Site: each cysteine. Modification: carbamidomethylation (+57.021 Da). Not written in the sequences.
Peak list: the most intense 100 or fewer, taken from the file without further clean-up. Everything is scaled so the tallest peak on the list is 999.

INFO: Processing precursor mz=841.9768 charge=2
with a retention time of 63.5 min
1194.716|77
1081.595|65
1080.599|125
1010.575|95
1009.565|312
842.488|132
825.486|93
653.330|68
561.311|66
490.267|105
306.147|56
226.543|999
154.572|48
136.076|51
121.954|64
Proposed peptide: ALYAALAPSPQTAAPLK (0.90)
Modifications: none
Calculated mass: 1681.9403 Da
Matched intensity: 38%
Bonds covered: 4 of 16
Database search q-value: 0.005
Annotation: 136.076 immonium Y; 306.147 int(YAA); 490.267 b5; 825.486 y8; 1009.565 y10; 1010.575 y10 13C; 1080.599 y11; 1081.595 y11 13C

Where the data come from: The sample analysed here came from Fomitopsis pinicola. The peptides result from digestion with trypsin. The measurements were made on Orbitrap Exploris 480.